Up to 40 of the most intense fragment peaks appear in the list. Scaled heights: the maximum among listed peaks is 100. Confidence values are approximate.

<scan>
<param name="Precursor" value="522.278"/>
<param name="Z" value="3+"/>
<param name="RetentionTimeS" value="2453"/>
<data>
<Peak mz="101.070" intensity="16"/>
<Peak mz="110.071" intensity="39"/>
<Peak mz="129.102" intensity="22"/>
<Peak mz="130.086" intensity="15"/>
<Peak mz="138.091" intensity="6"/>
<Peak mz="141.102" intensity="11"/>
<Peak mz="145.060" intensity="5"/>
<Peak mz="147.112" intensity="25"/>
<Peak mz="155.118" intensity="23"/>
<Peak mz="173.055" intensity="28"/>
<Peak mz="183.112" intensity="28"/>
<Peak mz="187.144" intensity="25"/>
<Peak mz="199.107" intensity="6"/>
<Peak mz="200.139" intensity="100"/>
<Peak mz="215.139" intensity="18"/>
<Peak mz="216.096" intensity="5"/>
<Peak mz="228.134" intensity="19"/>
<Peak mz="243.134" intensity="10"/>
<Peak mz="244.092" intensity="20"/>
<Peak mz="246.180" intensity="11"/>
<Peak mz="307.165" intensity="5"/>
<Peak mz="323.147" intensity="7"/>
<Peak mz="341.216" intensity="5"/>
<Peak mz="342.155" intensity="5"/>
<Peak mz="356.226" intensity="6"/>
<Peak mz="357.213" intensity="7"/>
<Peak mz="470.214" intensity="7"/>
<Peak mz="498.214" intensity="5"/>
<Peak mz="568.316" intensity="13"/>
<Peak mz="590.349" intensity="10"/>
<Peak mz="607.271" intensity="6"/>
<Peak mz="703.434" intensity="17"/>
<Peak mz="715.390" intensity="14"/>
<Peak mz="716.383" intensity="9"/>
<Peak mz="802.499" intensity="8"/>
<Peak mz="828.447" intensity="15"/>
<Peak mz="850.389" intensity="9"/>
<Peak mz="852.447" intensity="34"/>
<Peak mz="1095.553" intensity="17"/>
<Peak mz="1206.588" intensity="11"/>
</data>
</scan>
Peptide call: NLLESGVHFGHQVK 0.99
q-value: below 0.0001 | Observed mass: 1563.812 Da | Order taken from the database: N1-L2, S5-V7, G10-Q12
Ion assignments: 101.070 [imm(Q)]; 110.071 [imm(H)]; 129.102 [y(1)-H2O]; 130.086 [y(1)-NH3]; 145.060 [int. SG]; 147.112 [y(1)]; 200.139 [a(2)]; 215.139 [int. LE-CO]; 228.134 [b(2)]; 243.134 [int. LE]; 246.180 [y(2)]; 323.147 [int. GHQ]; 341.216 [b(3)]; 342.155 [int. HFG]; 356.226 [y(3)-H2O]; 357.213 [y(3)-NH3]; 470.214 [int. FGHQ]; 568.316 [y(5)]; 715.390 [y(6)]; 852.447 [y(7)]; 1095.553 [y(10)]; 1206.588 [y(11)-H2O]

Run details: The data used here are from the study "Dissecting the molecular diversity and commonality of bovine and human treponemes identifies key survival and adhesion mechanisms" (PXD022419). Recorded for this sample: material: cell pellet. Proteins were cut into peptides with trypsin. Instrument for these spectra: Q Exactive.